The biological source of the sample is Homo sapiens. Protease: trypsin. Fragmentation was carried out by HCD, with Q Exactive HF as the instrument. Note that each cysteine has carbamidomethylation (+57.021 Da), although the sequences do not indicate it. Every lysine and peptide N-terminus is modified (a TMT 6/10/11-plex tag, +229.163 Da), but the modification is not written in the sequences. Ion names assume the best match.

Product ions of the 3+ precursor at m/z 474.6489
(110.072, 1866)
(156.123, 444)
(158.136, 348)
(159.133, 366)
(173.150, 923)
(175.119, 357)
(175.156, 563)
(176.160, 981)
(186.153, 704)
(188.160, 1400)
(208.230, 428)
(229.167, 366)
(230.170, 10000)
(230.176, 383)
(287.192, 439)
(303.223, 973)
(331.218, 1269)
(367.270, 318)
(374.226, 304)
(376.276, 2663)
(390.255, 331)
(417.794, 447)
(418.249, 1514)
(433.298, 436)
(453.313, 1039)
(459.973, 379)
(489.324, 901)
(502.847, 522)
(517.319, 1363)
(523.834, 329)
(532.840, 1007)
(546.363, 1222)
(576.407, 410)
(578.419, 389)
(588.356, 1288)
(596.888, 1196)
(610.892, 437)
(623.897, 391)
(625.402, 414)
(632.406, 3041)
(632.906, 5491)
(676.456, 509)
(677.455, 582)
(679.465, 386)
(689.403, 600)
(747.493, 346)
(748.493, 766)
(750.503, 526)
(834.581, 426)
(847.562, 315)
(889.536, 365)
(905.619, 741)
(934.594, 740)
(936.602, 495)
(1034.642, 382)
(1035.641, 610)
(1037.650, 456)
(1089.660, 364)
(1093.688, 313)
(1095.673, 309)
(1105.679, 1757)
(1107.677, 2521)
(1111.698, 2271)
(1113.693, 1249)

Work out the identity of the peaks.
376.276 -> y1 +K | 367.270 -> y2 2+ +K | 834.581 -> y3 +T | 417.794 -> y3 2+ | 905.619 -> y4 +A | 453.313 -> y4 2+ | 502.847 -> y5 2+ +V | 546.363 -> y6 2+ +S | 331.218 -> b1 +T | 418.249 -> b2 +S | 517.319 -> b3 +V | 588.356 -> b4 +A | 689.403 -> b5 +T | 523.834 -> b6 2+ +K | 303.223 -> a1 | 390.255 -> a2 | 489.324 -> a3 | 230.170 -> intact tag

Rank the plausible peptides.
TSVATKK
Certainty: 99%